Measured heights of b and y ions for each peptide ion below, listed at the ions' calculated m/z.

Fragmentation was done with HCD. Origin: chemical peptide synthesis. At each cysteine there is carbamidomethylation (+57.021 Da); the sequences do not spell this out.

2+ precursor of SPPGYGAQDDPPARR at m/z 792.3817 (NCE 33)
596.363|100.0 [y5]
988.401|33.0 [b10]
175.119|10.0 [y1]
185.092|8.0 [b2]
502.230|6.0 [b5]
630.288|4.0 [b7]
711.390|4.0 [y6]
748.866|4.0 [y14++]
758.347|4.0 [b8]
873.374|4.0 [b9]
700.339|3.0 [y13++]
1409.644|3.0 [b14]
339.166|2.0 [b4]
1399.671|2.0 [y13]

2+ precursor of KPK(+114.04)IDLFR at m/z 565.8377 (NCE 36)
1002.573|100.0 [y7]
501.790|95.0 [y7++]
663.382|43.0 [y5]
435.271|39.0 [y3]
905.520|37.0 [y6]
175.119|36.0 [y1]
550.298|18.0 [y4]
696.404|8.0 [b5]
226.155|7.0 [b2]
453.264|7.0 [y6++]
322.187|4.0 [y2]
809.488|4.0 [b6]
468.293|3.0 [b3]

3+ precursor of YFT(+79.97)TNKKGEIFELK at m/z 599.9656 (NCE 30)
260.197|100.0 [y2]
835.456|71.0 [y7]
311.139|54.0 [b2]
147.113|51.0 [y1]
653.872|50.0 [y11++]
536.308|27.0 [y4]
817.913|26.0 [y13++]
546.327|22.0 [y9++]
826.392|19.0 [b13++]
603.348|17.0 [y10++]
649.392|15.0 [y5]
492.153|14.0 [b3]
963.551|14.0 [y8]

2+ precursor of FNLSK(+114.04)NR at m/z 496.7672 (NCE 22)
731.416|100.0 [y5]
618.332|99.0 [y4]
262.119|96.0 [b2]
375.203|24.0 [b3]
423.233|24.0 [y6++]
531.300|21.0 [y3]
366.212|17.0 [y5++]
845.459|16.0 [y6]
289.162|11.0 [y2]
175.119|6.0 [y1]
704.373|5.0 [b5]
462.235|4.0 [b4]
818.416|4.0 [b6]

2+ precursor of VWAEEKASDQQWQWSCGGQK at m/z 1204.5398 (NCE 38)
636.277|100.0 [y6]
286.155|73.0 [b2]
822.356|67.0 [y7]
549.245|57.0 [y5]
389.214|47.0 [y4]
357.192|34.0 [b3]
950.415|19.0 [y8]
1136.494|19.0 [y9]
486.235|15.0 [b4]
814.409|15.0 [b7]
332.193|14.0 [y3]
615.277|10.0 [b5]
1016.468|9.0 [b9]
147.113|8.0 [y1]
275.171|4.0 [y2]
743.372|4.0 [b6]

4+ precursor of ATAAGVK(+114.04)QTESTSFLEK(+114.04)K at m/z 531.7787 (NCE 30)
631.377|100.0 [y4]
518.293|95.0 [y3]
173.092|74.0 [b2]
389.251|56.0 [y2]
778.446|52.0 [y5]
865.478|47.0 [y6]
147.113|32.0 [y1]
827.426|28.0 [y12++]
1053.557|28.0 [y8]
315.166|20.0 [b4]
966.525|19.0 [y7]
244.129|18.0 [b3]
372.188|18.0 [b5]
389.727|15.0 [y5++]
905.471|15.0 [y14++]
642.328|14.0 [y10++]
471.256|13.0 [b6]
316.192|12.0 [y4++]
651.341|12.0 [y16+++]
527.282|11.0 [y8++]
630.315|9.0 [b12++]
433.243|8.0 [y6++]
940.989|8.0 [y15++]
747.365|7.0 [b14++]
1283.648|6.0 [y10]

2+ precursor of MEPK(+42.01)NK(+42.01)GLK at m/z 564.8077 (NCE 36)
434.766|100.0 [y7++]
868.525|88.0 [y7]
601.367|34.0 [y5]
771.472|27.0 [y6]
261.090|19.0 [b2]
147.113|14.0 [y1]
487.324|14.0 [y4]
317.218|8.0 [y3]
260.197|3.0 [y2]
997.568|2.0 [y8]
386.240|1.0 [y6++]

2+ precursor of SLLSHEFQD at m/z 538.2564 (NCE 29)
201.123|100.0 [b2]
875.389|88.0 [y7]
814.409|60.0 [b7]
667.341|43.0 [b6]
762.305|33.0 [y6]
134.045|30.0 [y1]
675.273|18.0 [y5]
262.103|16.0 [y2]
942.468|13.0 [b8]
538.298|9.0 [b5]
314.207|7.0 [b3]

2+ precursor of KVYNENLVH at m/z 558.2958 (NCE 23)
156.077|100.0 [y1]
960.515|98.0 [b8]
888.421|60.0 [y7]
987.489|30.0 [y8]
861.446|17.0 [b7]
228.171|12.0 [b2]
255.145|11.0 [y2]
725.358|10.0 [y6]
482.272|6.0 [y4]
611.315|5.0 [y5]
391.234|4.0 [b3]
748.362|4.0 [b6]
368.229|3.0 [y3]
431.227|3.0 [b7++]
444.714|3.0 [y7++]
634.320|3.0 [b5]

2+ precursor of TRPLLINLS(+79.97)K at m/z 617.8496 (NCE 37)
808.504|100.0 [b7]
581.377|78.0 [b5]
258.156|41.0 [b2]
147.113|33.0 [y1]
694.461|31.0 [b6]
468.293|19.0 [b4]
921.588|7.0 [b8]
977.543|7.0 [y8]
404.756|4.0 [b7++]
314.111|2.0 [y2]

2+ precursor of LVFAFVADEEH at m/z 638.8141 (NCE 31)
213.160|100.0 [b2]
600.226|94.0 [y5]
156.077|92.0 [y1]
846.363|80.0 [y7]
1064.468|72.0 [y9]
699.294|67.0 [y6]
917.400|48.0 [y8]
360.228|46.0 [b3]
529.189|33.0 [y4]
431.265|23.0 [b4]
285.119|22.0 [y2]
414.162|18.0 [y3]
423.685|7.0 [y7++]
578.334|7.0 [b5]
532.738|5.0 [y9++]
1163.537|5.0 [y10]

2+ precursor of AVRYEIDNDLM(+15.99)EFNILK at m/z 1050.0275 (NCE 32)
1076.501|100.0 [b9]
847.431|88.1 [b7]
260.197|85.7 [y2]
1189.585|66.7 [b10]
147.113|47.6 [y1]
732.404|38.1 [b6]
619.320|31.0 [b5]
487.324|28.6 [y4]
1336.620|26.2 [b11]
327.214|23.8 [b3]
373.281|23.8 [y3]
538.754|21.4 [b9++]
733.335|21.4 [b12++]
1465.663|21.4 [b12]
634.392|19.0 [y5]
961.474|19.0 [b8]
668.814|14.3 [b11++]
920.433|14.3 [b15++]
1726.774|14.3 [b14]
595.296|11.9 [b10++]
763.435|9.5 [y6]
863.891|9.5 [b14++]
1023.554|7.1 [y8]
1252.624|7.1 [y10]
1612.731|7.1 [b13]
171.113|4.8 [b2]
490.277|4.8 [b4]
910.470|4.8 [y7]
1839.858|4.8 [b15]
806.869|2.4 [b13++]
1367.651|2.4 [y11]
1952.942|2.4 [b16]

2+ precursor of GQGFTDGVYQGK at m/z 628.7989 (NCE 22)
1071.510|100.0 [y10]
186.087|81.0 [b2]
867.421|79.0 [y8]
495.256|42.0 [y4]
766.373|33.0 [y7]
204.134|31.0 [y2]
651.346|31.0 [y6]
243.109|29.0 [b3]
390.177|22.0 [b4]
1014.489|19.0 [y9]
332.193|18.0 [y3]
1053.464|13.0 [b10]
762.342|10.0 [b8]
606.252|9.0 [b6]
536.259|8.0 [y10++]
491.225|7.0 [b5]
600.288|7.0 [y11++]
925.405|5.0 [b9]
594.325|4.0 [y5]
147.113|3.0 [y1]
507.748|3.0 [y9++]
434.214|2.0 [y8++]

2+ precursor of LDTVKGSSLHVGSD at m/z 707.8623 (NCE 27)
519.783|100.0 [b10++]
569.317|64.0 [b11++]
858.395|60.0 [y9]
593.807|48.0 [y12++]
986.490|38.0 [y10]
330.166|29.0 [b3]
641.344|29.0 [b13++]
597.828|27.0 [b12++]
1038.558|24.0 [b10]
377.167|22.0 [y4]
901.499|20.0 [b9]
514.226|17.0 [y5]
493.749|14.0 [y10++]
801.374|12.0 [y8]
429.234|11.0 [b4]
651.320|11.0 [y13++]
229.118|10.0 [b2]
543.283|7.0 [y11++]
221.077|6.0 [y2]
714.342|6.0 [y7]
1085.559|6.0 [y11]
278.098|5.0 [y3]
701.383|5.0 [b7]
788.415|4.0 [b8]
557.329|3.0 [b5]
1186.606|3.0 [y12]